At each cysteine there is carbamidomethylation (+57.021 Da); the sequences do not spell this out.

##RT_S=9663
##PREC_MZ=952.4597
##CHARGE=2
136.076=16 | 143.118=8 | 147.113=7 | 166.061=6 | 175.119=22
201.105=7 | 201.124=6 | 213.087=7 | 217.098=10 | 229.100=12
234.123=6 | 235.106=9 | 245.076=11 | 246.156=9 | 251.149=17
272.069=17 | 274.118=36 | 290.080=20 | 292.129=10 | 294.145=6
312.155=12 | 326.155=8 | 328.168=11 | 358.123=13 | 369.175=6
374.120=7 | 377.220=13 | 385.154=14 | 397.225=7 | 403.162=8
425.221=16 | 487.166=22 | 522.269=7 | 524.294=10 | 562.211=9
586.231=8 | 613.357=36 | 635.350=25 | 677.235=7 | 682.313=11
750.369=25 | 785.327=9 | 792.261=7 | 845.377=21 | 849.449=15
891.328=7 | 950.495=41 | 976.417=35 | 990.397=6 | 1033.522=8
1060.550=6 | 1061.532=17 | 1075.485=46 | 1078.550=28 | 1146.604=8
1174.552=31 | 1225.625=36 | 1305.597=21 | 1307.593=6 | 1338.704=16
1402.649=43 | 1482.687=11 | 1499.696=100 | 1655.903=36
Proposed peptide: FSGIPPMVVMYSQYER, 99%
Formula: C87H130N20O24S2 | Backbone bonds with an ion: 11 of 15
Identified fragments: immonium Y = 136.076 | y1 = 175.119 | int(PM-CO) = 201.105 | b2-H2O = 217.098 | int(PM) = 229.100 | b2 = 235.106 | b3-H2O = 274.118 | b3 = 292.129 | int(PPM) = 326.155 | int(PMV) = 328.168 | int(PPMV) = 425.221 | y5 = 682.313 | y6 = 845.377 | y7 = 976.417 | y8 = 1075.485 | y9 = 1174.552 | y10 = 1305.597 | y11 = 1402.649 | y12-NH3 = 1482.687 | y12 = 1499.696

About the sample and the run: The sample material stems from Schistosoma mansoni. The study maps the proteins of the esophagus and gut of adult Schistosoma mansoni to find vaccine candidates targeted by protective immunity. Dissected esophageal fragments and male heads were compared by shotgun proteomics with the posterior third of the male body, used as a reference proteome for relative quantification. Recorded for this sample: material: male posterior third (back end); time: adult, 45 days after mouse infection; sex: male. Proteins were proteolysed with trypsin.